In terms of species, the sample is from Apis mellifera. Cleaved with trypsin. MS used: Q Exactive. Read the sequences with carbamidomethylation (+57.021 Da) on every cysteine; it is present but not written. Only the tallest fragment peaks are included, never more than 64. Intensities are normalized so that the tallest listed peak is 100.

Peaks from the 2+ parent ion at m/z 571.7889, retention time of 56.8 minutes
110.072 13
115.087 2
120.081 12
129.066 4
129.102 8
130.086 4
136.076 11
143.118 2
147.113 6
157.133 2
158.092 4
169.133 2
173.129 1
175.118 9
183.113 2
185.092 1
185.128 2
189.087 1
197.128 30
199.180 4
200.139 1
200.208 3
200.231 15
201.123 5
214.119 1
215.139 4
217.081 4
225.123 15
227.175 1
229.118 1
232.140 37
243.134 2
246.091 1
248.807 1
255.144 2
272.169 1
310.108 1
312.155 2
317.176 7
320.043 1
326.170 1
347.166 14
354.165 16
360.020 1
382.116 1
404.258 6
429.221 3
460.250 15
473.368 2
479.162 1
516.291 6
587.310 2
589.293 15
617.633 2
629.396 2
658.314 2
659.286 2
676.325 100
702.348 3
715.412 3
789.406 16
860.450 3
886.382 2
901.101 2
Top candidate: [-17.0265]-QIEISEIDGR
Certainty: almost certain, 99%
PTMs: cyclisation to pyroglutamate on the N-terminus
Matched intensity: 66%
Protein match: Lamin-C isoform X1 (LOC413222, A0A7M7IPV2)
Position in protein: 237-246
Species: Apis mellifera
Ions assigned:
- 158.092: y1-NH3
- 173.129: int(IS-CO)
- 175.118: y1
- 183.113: int(IS-H2O)
- 189.087: int(SE-CO)
- 197.128: a2
- 201.123: int(IS)
- 215.139: int(IE-CO)
- 217.081: int(SE)
- 225.123: b2
- 229.118: int(ID)
- 232.140: y2
- 243.134: int(IE)
- 326.170: a3
- 347.166: y3
- 354.165: b3
- 460.250: y4
- 589.293: y5
- 658.314: y6-H2O
- 676.325: y6
- 789.406: y7